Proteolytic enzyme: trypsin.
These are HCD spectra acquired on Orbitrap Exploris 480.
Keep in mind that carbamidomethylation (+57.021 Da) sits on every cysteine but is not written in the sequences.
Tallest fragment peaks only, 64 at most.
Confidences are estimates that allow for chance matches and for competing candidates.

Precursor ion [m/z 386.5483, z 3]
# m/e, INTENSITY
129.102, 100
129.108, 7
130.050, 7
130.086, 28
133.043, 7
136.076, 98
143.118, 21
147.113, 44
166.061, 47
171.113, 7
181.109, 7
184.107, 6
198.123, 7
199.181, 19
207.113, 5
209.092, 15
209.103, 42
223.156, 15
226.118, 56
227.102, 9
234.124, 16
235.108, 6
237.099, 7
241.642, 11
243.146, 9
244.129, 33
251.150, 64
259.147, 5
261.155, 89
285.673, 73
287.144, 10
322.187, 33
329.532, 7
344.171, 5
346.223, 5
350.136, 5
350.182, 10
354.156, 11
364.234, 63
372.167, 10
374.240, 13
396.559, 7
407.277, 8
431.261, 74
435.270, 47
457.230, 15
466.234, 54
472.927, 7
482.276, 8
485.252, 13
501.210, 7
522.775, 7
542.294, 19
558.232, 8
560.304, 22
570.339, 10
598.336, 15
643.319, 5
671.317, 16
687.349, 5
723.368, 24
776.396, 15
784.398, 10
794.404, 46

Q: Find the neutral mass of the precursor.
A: The calculation (m/z − 1.00728) × 3 returns 1156.623 Da.

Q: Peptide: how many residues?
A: Length: 10 residues.

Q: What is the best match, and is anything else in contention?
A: LIHAYEGLNK
Posterior probability: 99%

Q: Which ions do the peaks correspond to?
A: {"y(1)-H2O": 129.10, "y(1)-NH3": 130.09, "immonium Y": 136.08, "GL-CO internal": 143.12, "y(1)": 147.11, "GL internal": 171.11, "HA-CO internal": 181.11, "a(2)": 199.18, "AY-CO internal": 207.11, "HA internal": 209.10, "IH-CO internal": 223.16, "AY internal": 235.11, "y(2)-H2O": 243.15, "y(2)-NH3": 244.13, "IH internal": 251.15, "y(2)": 261.16, "IHA internal": 322.19, "b(3)-H2O": 346.22, "YEG internal": 350.14, "b(3)": 364.23, "HAY internal": 372.17, "y(3)": 374.24, "a(4)": 407.28, "y(4)": 431.26, "b(4)": 435.27, "y(8)-H2O(2+)": 457.23, "y(8)(2+)": 466.23, "IHAY internal": 485.25, "HAYE internal": 501.21, "y(9)(2+)": 522.78, "y(5)-H2O": 542.29, "y(5)": 560.30, "a(5)": 570.34, "b(5)": 598.34, "y(6)": 723.37, "y(7)-H2O": 776.40, "b(7)": 784.40, "y(7)": 794.40}

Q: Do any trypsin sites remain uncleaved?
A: There are none.